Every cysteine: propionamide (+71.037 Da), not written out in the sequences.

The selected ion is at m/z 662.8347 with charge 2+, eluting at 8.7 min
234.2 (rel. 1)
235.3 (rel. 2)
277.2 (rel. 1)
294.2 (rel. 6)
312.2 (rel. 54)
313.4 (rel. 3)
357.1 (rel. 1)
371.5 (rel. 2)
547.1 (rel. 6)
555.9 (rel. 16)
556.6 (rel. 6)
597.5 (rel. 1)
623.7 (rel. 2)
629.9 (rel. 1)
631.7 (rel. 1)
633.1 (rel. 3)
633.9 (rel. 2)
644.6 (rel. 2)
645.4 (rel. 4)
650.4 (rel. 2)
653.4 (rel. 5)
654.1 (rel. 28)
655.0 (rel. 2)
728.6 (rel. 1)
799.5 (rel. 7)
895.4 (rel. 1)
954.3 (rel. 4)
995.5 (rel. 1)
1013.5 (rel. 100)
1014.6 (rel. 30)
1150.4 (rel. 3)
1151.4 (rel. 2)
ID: VDRPESTLDHR
Reliability: 99%
PTMs: none
Monoisotopic mass: 1323.6531 Da
Explained intensity: 83%
Bond coverage: 4 of 10
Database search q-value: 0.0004
Source protein: DUF1015 domain-containing protein (CPZ25_016595, A0A4P9CDU8)
Measured neutral mass: 1323.655 Da
Fragment assignments:
b9	1013.5
y2	312.2
b9 iso1	1014.6
precursor-18^2	654.1
y9^2	555.9
y2-18	294.2
y9-18^2	547.1
y8	954.3
b10	1150.4
b10 iso1	1151.4

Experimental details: Taxonomy: Eubacterium maltosivorans. Recorded for this sample: material: cells; time: late exponential phase. The peptides result from digestion with trypsin. Instrument: LTQ Orbitrap, CID. Fragment m/z values are accurate only to about 0.5.